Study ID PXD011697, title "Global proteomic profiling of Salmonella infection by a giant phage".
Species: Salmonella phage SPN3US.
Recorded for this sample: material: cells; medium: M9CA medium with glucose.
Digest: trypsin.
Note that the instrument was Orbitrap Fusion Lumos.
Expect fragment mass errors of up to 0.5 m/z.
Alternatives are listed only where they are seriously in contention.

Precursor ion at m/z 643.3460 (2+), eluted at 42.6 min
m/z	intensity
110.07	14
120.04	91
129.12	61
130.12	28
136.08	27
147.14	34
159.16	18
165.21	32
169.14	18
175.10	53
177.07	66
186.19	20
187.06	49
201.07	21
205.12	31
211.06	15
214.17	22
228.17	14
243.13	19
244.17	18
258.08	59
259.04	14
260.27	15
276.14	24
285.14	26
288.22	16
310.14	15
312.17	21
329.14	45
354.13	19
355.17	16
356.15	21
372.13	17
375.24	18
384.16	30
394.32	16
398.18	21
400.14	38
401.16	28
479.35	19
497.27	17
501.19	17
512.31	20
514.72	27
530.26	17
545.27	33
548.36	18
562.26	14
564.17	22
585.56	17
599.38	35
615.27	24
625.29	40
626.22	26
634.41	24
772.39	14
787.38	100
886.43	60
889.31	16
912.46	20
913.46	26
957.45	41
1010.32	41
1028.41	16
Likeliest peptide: DAAAAVGK[Carbamidomethyl]AVAER
Est. probability: 0.75
Measured neutral mass: 1284.677 Da
Matched peaks: 175.10: y1, 187.06: b2, 258.08: b3, 329.14: b4, 372.13: a5, 375.24: y3, 394.32: y7²⁺, 400.14: b5, 479.35: y9²⁺, 514.72: y10²⁺, 545.27: y5, 634.41: precursor-H2O²⁺, 787.38: y7, 886.43: y8, 957.45: y9, 1028.41: y10